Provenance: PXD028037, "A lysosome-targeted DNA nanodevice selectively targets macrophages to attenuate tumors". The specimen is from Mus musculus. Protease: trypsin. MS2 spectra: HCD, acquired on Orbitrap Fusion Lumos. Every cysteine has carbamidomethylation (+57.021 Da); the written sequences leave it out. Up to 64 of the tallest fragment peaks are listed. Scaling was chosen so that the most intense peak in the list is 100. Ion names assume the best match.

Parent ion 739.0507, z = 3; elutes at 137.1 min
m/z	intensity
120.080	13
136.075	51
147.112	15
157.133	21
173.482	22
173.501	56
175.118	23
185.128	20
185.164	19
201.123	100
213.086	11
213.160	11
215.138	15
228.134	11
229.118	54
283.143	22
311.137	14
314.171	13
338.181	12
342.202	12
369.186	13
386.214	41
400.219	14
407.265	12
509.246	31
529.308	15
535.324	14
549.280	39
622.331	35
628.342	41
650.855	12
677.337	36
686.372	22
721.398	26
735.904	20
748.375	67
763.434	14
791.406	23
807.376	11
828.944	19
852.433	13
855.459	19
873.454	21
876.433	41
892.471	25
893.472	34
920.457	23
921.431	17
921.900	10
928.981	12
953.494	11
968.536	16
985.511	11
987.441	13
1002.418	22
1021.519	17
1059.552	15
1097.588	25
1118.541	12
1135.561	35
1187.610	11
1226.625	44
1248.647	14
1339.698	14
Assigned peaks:
- y1, 175.118
- y3, 386.214
- y4, 549.280
- y5, 677.337
- y6, 748.375
- y7, 876.433
- y9, 1118.541
- b2, 229.118
- b3, 342.202
- b7, 855.459
- b8, 968.536
- b9, 1097.588
- b10, 1226.625
- b11, 1339.698
- y3-NH3, 369.186
- y16-NH3++, 985.511
- a2, 201.123
- imm. Y, 136.075
Proposed peptides:
  DIILREDLEELQAQYPNR (99%)
PTMs: none; Calculated mass: 2214.1281 Da; Matched intensity: 41%; Bonds covered: 12 of 17; Species: Mus musculus